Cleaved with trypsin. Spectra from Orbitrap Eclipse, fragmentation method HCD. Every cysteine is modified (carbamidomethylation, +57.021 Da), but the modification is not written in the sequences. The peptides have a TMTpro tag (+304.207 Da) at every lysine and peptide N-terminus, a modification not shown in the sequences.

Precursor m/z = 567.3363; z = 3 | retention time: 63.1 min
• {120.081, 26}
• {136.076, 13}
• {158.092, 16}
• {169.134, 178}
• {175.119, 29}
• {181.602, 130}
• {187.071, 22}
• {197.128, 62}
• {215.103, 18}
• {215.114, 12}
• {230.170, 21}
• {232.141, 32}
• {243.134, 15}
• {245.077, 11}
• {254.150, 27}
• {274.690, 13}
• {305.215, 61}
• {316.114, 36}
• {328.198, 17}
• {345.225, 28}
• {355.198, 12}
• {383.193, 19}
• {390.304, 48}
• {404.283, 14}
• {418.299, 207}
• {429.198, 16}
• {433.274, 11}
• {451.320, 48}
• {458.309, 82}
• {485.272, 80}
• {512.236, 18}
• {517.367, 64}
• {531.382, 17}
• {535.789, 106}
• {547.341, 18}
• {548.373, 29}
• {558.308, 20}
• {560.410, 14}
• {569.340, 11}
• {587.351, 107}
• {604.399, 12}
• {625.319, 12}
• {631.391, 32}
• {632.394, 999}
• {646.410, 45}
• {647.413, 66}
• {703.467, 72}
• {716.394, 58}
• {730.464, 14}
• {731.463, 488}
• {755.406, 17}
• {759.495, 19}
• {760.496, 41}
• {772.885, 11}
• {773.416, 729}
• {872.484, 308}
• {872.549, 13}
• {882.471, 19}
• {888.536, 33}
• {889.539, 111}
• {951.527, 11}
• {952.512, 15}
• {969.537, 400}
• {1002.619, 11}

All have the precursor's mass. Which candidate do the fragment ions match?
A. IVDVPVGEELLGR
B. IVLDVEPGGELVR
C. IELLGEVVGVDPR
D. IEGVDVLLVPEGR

IVDVPVGEELLGR, choice A.

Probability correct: 0.99
Peak assignments: y1 175.119; y2 232.141; y3 345.225; y4 458.309; y5 587.351; y6 716.394; y7 773.416; y8 872.484; y9 969.537; y9++ 485.272; b1 418.299; b2 517.367; b3 632.394; b4 731.463; y1-NH3 158.092; y2-NH3 215.114; y3-NH3 328.198; y5-H2O 569.340; y7-H2O 755.406; y9-H2O 951.527; y9-NH3 952.512; a1 390.304; a3 604.399; a4 703.467; internal VP-CO 169.134; internal GE 187.071; internal VP 197.128; internal VD 215.103; internal EL 243.134; internal PVG 254.150; internal GEE 316.114; internal PVGE 383.193; internal GEEL 429.198; internal PVGEE 512.236; internal PVGEEL 625.319; whole tag 305.215